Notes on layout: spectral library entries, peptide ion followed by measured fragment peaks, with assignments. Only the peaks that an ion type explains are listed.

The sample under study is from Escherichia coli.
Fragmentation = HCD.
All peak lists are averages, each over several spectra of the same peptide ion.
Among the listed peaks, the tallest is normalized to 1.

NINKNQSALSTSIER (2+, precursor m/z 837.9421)
1205.619=0.49 (y11)
1091.574=0.35 (y10)
963.513=0.42 (y9)
876.486=0.22 (y8)
829.435=0.25 (prec-NH3++)
342.178=0.37 (b3)
228.135=0.54 (b2)
200.140=0.74 (a2)
175.119=1.00 (y1)
ID confidence: 0.99

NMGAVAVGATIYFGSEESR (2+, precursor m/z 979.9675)
1486.708=0.37 (y14)
1415.683=0.31 (y13)
1316.613=0.81 (y12)
1188.545=0.22 (y10)
974.417=0.26 (y8)
970.976=0.29 (prec-H2O++)
527.226=0.23 (b6-NH3)
374.148=0.31 (b4)
303.112=0.33 (b3)
246.091=0.32 (b2)
175.119=0.35 (y1)
136.076=1.00 (Imm-Y)
120.081=0.27 (Imm-F)
ID confidence: 0.99

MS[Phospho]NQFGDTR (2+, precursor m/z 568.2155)
837.385=0.04 (y7)
723.343=0.26 (y6)
706.317=0.11 (y6-NH3)
705.332=0.04 (y6-H2O)
595.284=0.45 (y5)
448.216=0.46 (y4)
391.194=0.06 (y3)
353.169=0.04 (y6-H2O++)
276.167=1.00 (y2)
175.119=0.13 (y1)
120.081=0.07 (Imm-F)
101.072=0.08 (Imm-Q)
84.045=0.05 (Imm-Q-NH3)
ID confidence: 0.99